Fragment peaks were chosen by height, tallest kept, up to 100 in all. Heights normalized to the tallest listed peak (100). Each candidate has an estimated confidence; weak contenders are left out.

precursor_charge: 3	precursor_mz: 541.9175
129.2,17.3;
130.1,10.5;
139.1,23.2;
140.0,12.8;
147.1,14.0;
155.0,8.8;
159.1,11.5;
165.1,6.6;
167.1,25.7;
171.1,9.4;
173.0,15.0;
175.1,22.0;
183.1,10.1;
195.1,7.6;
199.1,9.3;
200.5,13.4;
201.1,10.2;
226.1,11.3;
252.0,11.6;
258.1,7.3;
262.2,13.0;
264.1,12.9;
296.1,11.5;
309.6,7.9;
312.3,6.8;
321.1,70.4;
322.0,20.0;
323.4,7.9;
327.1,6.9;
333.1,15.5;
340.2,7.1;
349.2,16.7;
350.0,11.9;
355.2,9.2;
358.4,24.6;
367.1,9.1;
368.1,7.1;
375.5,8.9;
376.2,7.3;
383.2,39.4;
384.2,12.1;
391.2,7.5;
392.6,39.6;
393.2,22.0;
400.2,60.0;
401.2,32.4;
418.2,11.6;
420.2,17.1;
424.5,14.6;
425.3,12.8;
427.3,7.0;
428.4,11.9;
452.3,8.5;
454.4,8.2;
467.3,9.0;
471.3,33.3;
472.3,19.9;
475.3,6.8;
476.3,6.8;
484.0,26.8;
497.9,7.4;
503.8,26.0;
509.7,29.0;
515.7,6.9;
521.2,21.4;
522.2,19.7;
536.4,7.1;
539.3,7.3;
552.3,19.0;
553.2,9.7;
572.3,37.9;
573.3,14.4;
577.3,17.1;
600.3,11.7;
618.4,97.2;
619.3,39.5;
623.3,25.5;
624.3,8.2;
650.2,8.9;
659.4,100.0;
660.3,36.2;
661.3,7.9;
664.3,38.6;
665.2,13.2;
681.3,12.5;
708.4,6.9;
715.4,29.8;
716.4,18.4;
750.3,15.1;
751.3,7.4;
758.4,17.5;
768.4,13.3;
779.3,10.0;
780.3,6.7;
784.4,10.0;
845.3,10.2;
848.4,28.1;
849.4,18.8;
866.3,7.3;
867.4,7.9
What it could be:
- KS(ph)PEQESVSTAPQR, 98%
Modifications: phosphorylation on S2 | Chemical formula: C63H107N20O28P | Mass error: +0.3 ppm | Share of listed intensity explained: 29% | Bonds covered: 10 of 13 | Protein's organism: Mus musculus | Precursor neutral mass: 1622.731 Da | Order not shown by the fragments: K1-S2, E4-Q5, P12-Q13
Annotation:
* 659.4 = y(6)
* 400.2 = y(3)
* 383.2 = y(3)-NH3
* 572.3 = y(5)
* 660.3 = y(6) 13C
* 471.3 = y(4)
* 175.1 = y(1)
* 393.2 = b(3)
* 552.3 = b(5)-H3PO4 or y(10)(2+)
* 758.4 = y(7)
* 577.3 = b(10)(2+)
* 573.3 = y(5) 13C
* 768.4 = b(7)-H3PO4
* 681.3 = b(6)-H3PO4
* 384.2 = y(3)-NH3 13C
* 296.1 = b(2)
* 779.3 = b(6)
* 650.2 = b(5)
* 867.4 = b(8)-H3PO4
* 866.3 = b(7)
* 376.2 = b(3)-NH3

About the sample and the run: Sample origin: Mus musculus. Instrument: Orbitrap Fusion Lumos. Fragments were measured at unit resolution, so match them within 0.5 m/z.